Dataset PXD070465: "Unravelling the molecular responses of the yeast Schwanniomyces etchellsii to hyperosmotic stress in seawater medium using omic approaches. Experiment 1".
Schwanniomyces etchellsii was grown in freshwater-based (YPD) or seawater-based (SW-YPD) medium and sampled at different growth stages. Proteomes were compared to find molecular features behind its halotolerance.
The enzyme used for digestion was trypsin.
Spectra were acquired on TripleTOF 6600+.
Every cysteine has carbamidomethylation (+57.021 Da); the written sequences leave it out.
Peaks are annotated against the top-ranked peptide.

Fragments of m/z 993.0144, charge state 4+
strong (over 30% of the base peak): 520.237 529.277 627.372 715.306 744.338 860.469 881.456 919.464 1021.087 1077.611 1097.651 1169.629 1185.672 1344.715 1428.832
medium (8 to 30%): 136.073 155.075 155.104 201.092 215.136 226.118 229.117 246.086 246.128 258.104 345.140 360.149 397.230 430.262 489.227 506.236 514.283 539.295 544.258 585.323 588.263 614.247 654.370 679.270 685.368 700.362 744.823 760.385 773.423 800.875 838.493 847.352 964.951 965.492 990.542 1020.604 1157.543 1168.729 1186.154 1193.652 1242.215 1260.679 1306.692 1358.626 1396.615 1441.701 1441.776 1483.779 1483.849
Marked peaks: 1169.629 (y9), 585.323 (y9²⁺), 685.368 (y11²⁺), 1483.779 (y12), 1077.611 (y18²⁺), 520.237 (b9²⁺), 1358.626 (b12), 744.338 (b13²⁺), 800.875 (b14²⁺), 964.951 (b17²⁺), 136.073 (Imm-Y)
What it could be:
1) (+42.01)-SDAKVETHEFTAEISQLMSLIINTVYSNKEIFLR: fairly high, 90%
Modified residues: acetylation on the N-terminus; Molecular formula: C177H282N44O57S; Error: +1.1 ppm; Observed mass: 3968.028 Da; Order not fixed by the main ion series: S1-E9, F10-A12, S15-Q16, M18-I22, T24-V25, Y26-R34